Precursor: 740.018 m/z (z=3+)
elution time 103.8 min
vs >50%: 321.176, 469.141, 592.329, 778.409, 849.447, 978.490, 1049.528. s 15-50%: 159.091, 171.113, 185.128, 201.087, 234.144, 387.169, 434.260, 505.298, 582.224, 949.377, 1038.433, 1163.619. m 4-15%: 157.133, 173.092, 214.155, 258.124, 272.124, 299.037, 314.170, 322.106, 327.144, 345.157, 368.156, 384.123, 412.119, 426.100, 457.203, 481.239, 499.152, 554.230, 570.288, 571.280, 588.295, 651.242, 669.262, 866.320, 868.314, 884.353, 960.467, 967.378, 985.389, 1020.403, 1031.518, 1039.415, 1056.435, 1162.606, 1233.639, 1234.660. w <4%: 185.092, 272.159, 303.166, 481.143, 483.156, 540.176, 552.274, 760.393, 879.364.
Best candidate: AVC(triox)M(ox)LSNTTAIAEAWSALSSK (probable, 90%)
Modified residues: trioxidation on C3 and oxidation on M4
Elemental formula: C92H152N24O35S2
Matched intensity: 84%
Bond coverage: 17 of 20
Source protein: Tubulin alpha chain (SMACR_08161, A0A8S8ZBB6)
Protein positions: 283-303
Taxon: Sordaria macrospora
Stretches of unproven order: A1-V2, N7-T8, S20-K21
Peak identities: 157.13 = int(AI-CO), 159.09 = immonium W, 171.11 = b2+, 173.09 = int(TA), 185.13 = int(AI), 201.09 = int(AE), 234.14 = y2+, 258.12 = int(AW), 272.12 = int(AEA), 272.16 = int(SAL), 299.04 = int(C(triox)M(ox)), 303.17 = y3-H2O+, 314.17 = int(IAE), 321.18 = y3+, 322.11 = b3+, 327.14 = int(AWS-H2O), 345.16 = int(AWS), 412.12 = int(C(triox)M(ox)L), 434.26 = y4+, 469.14 = b4+, 481.24 = y9-NH3++, 499.15 = int(C(triox)M(ox)LS), 505.30 = y5+, 554.23 = a5+, 582.22 = b5+, 592.33 = y6+, 651.24 = b6-H2O+, 669.26 = b6+, 760.39 = y7-H2O+, 778.41 = y7+, 849.45 = y8+, 884.35 = b8+, 960.47 = y9-H2O+, 967.38 = b9-H2O+, 978.49 = y9+, 985.39 = b9+, 1031.52 = y10-H2O+, 1039.42 = b10-NH3+, 1049.53 = y10+, 1056.44 = b10+, 1162.61 = y11+, 1163.62 = y11+ isotope, 1233.64 = y12+

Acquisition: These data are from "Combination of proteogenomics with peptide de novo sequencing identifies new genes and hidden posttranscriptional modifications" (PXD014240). Species sampled: Sordaria macrospora. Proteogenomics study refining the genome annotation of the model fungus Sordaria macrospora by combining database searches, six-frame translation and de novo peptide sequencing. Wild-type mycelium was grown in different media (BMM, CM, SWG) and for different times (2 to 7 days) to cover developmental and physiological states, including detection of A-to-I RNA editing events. Digestion: trypsin.